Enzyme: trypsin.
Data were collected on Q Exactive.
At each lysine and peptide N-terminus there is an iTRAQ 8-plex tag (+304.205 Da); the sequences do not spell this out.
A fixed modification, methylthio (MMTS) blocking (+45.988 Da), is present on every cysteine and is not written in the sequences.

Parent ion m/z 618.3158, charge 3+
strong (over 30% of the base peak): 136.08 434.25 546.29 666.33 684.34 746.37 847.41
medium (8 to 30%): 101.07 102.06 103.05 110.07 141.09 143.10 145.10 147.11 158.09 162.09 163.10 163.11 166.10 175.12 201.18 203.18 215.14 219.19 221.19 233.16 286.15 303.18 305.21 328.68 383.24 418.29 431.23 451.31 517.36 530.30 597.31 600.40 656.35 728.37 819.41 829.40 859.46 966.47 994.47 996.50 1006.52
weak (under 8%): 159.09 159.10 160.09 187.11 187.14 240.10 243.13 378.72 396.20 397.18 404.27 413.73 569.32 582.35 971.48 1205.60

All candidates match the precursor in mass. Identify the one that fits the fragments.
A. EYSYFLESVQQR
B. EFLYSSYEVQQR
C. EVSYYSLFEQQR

A, i.e. EYSYFLESVQQR. b and y ions that find a matching peak: 12 for A, 5 for B and 4 for C.

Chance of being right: 0.99
Identified fragments:
175.12	y1+
303.18	y2+
431.23	y3+
530.30	y4+
746.37	y6+
859.46	y7+
1006.52	y8+
434.25	b1+
597.31	b2+
684.34	b3+
847.41	b4+
994.47	b5+
158.09	y1-NH3+
286.15	y2-NH3+
728.37	y6-H2O+
666.33	b3-H2O+
829.40	b4-H2O+
569.32	a2+
656.35	a3+
819.41	a4+
187.11	int. SV
215.14	int. LE-CO
243.13	int. LE
101.07	immonium Q
102.06	immonium E
136.08	immonium Y